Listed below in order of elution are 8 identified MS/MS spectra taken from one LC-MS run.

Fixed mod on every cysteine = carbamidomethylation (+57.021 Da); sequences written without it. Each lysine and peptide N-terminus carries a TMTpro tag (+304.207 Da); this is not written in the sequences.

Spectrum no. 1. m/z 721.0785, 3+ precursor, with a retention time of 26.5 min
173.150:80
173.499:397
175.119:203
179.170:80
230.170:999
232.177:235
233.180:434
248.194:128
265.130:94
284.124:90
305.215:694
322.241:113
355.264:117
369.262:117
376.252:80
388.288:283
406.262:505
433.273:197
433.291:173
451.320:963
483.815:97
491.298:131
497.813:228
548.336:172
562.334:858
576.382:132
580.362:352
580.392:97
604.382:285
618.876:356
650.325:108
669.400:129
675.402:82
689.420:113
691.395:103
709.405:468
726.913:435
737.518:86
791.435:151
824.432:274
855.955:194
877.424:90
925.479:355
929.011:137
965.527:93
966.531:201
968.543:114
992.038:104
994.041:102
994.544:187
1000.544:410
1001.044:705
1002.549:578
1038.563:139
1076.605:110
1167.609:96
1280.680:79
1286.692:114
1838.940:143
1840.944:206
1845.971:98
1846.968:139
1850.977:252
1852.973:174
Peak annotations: 451.320 = y1, 580.362 = y2, 709.405 = y3, 824.432 = y4, 925.479 = y5, 1038.563 = y6, 1167.609 = y7, 737.518 = b1, 369.262 = b1(2+), 433.291 = b2(2+), 497.813 = b3(2+), 562.334 = b4(2+), 618.876 = b5(2+), 669.400 = b6(2+), 726.913 = b7(2+), 791.435 = b8(2+), 855.955 = b9(2+), 691.395 = y3-H2O, 305.215 = intact tag
Possible peptides:
* KQEELTDEEK (almost certain)

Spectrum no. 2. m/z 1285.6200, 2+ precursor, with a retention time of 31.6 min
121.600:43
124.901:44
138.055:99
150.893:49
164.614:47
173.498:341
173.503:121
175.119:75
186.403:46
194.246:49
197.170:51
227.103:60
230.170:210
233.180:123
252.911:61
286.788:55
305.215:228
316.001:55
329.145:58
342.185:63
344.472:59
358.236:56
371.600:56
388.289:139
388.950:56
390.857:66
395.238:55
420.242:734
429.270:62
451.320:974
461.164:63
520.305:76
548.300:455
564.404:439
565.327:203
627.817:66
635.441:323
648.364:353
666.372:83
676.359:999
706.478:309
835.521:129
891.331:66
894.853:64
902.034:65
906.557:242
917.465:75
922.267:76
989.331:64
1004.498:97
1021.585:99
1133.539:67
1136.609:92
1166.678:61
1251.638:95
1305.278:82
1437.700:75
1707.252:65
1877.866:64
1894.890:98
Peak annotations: 451.320 = y1, 564.404 = y2, 635.441 = y3, 706.478 = y4, 835.521 = y5, 906.557 = y6, 1021.585 = y7, 1136.609 = y8, 1251.638 = y9, 1437.700 = y11, 1894.890 = y16, 420.242 = b1, 548.300 = b2, 676.359 = b3, 917.465 = b6, 1004.498 = b7, 1133.539 = b8, 1877.866 = y16-NH3, 520.305 = a2, 648.364 = a3, 329.145 = int PSGS, 305.215 = intact tag
Possible peptides:
* DQQPSGSEGEDDDAEAALK (almost certain)

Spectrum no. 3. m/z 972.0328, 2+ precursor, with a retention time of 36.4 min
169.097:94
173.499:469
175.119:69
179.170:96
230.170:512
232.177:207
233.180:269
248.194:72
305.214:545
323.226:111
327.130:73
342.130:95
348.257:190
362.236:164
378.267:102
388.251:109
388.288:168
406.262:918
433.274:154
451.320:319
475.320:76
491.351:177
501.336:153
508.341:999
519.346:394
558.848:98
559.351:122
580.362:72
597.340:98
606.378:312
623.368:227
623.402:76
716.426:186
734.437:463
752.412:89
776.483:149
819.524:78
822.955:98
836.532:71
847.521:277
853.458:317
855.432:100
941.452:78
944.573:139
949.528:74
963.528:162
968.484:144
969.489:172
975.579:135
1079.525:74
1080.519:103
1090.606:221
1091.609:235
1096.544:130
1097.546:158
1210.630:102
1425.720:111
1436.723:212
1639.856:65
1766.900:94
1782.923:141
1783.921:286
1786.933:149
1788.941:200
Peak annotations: 451.320 = y1, 508.341 = y2, 623.368 = y3, 752.412 = y4, 853.458 = y5, 968.484 = y6, 1096.544 = y7, 406.262 = b1, 519.346 = b2, 606.378 = b3, 734.437 = b4, 847.521 = b5, 975.579 = b6, 1090.606 = b7, 1079.525 = y7-NH3, 501.336 = b2-H2O, 716.426 = b4-H2O, 378.267 = a1, 491.351 = a2, 819.524 = a5, 963.528 = precursor-NH3(2+), 305.214 = intact tag, 969.489 = y6 iso1, 1091.609 = b7 iso1, 1097.546 = y7 iso1
Possible peptides:
* TISQIQDTEDGK (almost certain)

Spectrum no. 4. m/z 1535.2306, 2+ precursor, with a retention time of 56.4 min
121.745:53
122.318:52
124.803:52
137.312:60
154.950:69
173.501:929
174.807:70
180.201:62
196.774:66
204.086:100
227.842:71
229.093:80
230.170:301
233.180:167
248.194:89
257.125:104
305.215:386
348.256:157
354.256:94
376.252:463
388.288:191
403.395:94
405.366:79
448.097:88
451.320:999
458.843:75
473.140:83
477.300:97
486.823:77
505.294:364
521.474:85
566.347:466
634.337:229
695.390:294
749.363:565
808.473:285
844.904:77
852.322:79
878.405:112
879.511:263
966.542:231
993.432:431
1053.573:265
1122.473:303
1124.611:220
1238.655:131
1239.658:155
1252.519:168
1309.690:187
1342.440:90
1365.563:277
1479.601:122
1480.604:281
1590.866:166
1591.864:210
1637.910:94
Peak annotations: 451.320 = y1, 566.347 = y2, 695.390 = y3, 808.473 = y4, 879.511 = y5, 966.542 = y6, 1053.573 = y7, 1124.611 = y8, 1238.655 = y9, 1309.690 = y10, 1590.866 = y13, 376.252 = b1, 505.294 = b2, 634.337 = b3, 749.363 = b4, 878.405 = b5, 993.432 = b6, 1122.473 = b7, 1365.563 = b9, 1479.601 = b10, 348.256 = a1, 477.300 = a2, 229.093 = int NN, 257.125 = int ANA, 305.215 = intact tag, 1239.658 = y9 iso1, 1591.864 = y13 iso1
Possible peptides:
* AEEDEDEENNPALANASSALEDK (almost certain)

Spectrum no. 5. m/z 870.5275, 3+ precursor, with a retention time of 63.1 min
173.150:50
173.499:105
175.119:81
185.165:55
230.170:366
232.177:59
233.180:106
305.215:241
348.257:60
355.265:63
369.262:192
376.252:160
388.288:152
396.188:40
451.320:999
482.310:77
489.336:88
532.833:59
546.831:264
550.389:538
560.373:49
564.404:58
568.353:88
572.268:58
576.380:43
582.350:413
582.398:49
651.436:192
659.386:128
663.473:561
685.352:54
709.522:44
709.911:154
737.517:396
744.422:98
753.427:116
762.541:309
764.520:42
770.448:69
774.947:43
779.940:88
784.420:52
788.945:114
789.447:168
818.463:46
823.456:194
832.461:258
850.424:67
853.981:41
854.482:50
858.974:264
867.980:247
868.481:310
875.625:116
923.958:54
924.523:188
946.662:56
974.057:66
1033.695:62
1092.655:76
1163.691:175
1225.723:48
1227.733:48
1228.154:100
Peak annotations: 451.320 = y1, 550.389 = y2, 663.473 = y3, 762.541 = y4, 875.625 = y5, 946.662 = y6, 1033.695 = y7, 737.517 = b1, 369.262 = b1(2+), 482.310 = b3(2+), 1092.655 = b4, 546.831 = b4(2+), 1163.691 = b5, 582.350 = b5(2+), 659.386 = b7(2+), 709.911 = b8(2+), 753.427 = b9(2+), 788.945 = b10(2+), 832.461 = b11(2+), 867.980 = b12(2+), 924.523 = b13(2+), 974.057 = b14(2+), 744.422 = b9-H2O(2+), 779.940 = b10-H2O(2+), 823.456 = b11-H2O(2+), 858.974 = b12-H2O(2+), 709.522 = a1, 305.215 = intact tag, 789.447 = b10(2+) iso1, 868.481 = b12(2+) iso1
Possible peptides:
* KPEEAPGTSASALVLVK (almost certain)

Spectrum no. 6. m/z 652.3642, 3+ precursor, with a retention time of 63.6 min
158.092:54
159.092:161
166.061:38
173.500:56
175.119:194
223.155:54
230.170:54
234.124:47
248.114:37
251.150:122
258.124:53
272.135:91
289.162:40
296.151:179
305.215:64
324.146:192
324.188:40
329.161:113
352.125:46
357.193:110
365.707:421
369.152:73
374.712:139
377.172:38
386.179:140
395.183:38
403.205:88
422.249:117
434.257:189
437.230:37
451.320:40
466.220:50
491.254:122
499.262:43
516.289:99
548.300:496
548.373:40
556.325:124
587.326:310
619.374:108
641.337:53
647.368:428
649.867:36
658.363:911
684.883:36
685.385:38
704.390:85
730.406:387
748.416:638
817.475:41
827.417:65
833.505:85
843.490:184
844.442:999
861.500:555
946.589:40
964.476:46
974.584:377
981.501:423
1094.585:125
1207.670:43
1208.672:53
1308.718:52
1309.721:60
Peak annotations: 175.119 = y1, 289.162 = y2, 403.205 = y3, 516.289 = y4, 587.326 = y5, 658.363 = y6, 844.442 = y7, 981.501 = y8, 491.254 = y8(2+), 1094.585 = y9, 1207.670 = y10, 1308.718 = y11, 704.390 = y12(2+), 434.257 = b1, 548.300 = b2, 647.368 = b3, 748.416 = b4, 861.500 = b5, 974.584 = b6, 556.325 = b7(2+), 684.883 = b9(2+), 158.092 = y1-NH3, 272.135 = y2-NH3, 386.179 = y3-NH3, 499.262 = y4-NH3, 641.337 = y6-NH3, 827.417 = y7-NH3, 964.476 = y8-NH3, 730.406 = b4-H2O, 843.490 = b5-H2O, 619.374 = a3, 833.505 = a5, 946.589 = a6, 223.155 = int LH-CO, 251.150 = int LH, 258.124 = int WA, 296.151 = int HW-CO, 324.146 = int HW, 329.161 = int WAA, 395.183 = int HWA, 437.230 = int LHW, 466.220 = int HWAA, 159.092 = imm W, 305.215 = intact tag, 685.385 = b9(2+) iso1, 1208.672 = y10 iso1, 1309.721 = y11 iso1
Possible peptides:
* ENVTLLHWAAINNR (almost certain)

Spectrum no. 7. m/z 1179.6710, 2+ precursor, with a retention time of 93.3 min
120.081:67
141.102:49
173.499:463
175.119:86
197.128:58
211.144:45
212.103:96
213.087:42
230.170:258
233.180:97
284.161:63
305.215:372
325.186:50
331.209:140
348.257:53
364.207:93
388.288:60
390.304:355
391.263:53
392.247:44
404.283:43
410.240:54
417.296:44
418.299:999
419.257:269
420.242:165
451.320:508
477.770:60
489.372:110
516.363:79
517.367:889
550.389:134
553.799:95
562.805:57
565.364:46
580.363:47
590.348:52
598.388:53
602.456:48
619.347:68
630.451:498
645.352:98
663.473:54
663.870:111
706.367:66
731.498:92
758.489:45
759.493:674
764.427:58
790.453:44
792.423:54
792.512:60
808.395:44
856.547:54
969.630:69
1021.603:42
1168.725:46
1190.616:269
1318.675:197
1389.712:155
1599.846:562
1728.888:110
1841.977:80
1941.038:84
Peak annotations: 175.119 = y1, 331.209 = y3, 808.395 = y7, 1190.616 = y11, 1318.675 = y13, 1389.712 = y14, 1599.846 = y16, 1728.888 = y17, 1841.977 = y18, 1941.038 = y19, 418.299 = b1, 517.367 = b2, 630.451 = b3, 759.493 = b4, 856.547 = b5, 969.630 = b6, 1168.725 = b9, 390.304 = a1, 489.372 = a2, 602.456 = a3, 731.498 = a4, 197.128 = int PV, 211.144 = int PI, 284.161 = int PVS, 325.186 = int GAPV, 410.240 = int PIAGA, 120.081 = imm F, 305.215 = intact tag
Possible peptides:
* LVLEPIAGAPVSVNFSEVGR (almost certain)

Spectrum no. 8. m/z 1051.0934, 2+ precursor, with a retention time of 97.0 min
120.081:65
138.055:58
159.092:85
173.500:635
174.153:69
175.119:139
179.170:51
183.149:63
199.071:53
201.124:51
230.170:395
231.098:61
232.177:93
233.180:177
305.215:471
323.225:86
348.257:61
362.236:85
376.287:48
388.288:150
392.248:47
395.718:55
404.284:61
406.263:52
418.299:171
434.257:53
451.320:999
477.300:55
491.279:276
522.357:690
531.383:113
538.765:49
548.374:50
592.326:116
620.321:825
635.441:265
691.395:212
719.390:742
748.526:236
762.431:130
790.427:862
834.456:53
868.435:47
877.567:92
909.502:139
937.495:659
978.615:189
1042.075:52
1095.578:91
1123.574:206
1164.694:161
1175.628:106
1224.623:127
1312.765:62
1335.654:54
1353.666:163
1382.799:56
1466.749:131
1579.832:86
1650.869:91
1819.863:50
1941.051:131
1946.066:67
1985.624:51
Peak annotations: 451.320 = y1, 522.357 = y2, 635.441 = y3, 748.526 = y4, 877.567 = y5, 978.615 = y6, 1164.694 = y7, 1382.799 = y9, 362.236 = b1, 491.279 = b2, 620.321 = b3, 719.390 = b4, 790.427 = b5, 937.495 = b6, 1123.574 = b7, 1224.623 = b8, 1353.666 = b9, 1466.749 = b10, 1579.832 = b11, 1650.869 = b12, 1335.654 = b9-H2O, 592.326 = a3, 691.395 = a4, 762.431 = a5, 909.502 = a6, 1095.578 = a7, 231.098 = int TE, 120.081 = imm F, 159.092 = imm W, 305.215 = intact tag
Possible peptides:
* GEEVAFWTELLAK (almost certain)

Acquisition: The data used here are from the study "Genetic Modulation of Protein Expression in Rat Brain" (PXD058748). Species sampled: Rattus norvegicus. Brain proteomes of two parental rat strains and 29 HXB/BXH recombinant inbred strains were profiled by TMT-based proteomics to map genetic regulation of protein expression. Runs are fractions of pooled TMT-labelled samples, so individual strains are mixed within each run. Sample conditions: material: whole brain. Digestion was done with trypsin. Spectra were acquired by HCD fragmentation; the instrument was Orbitrap Fusion.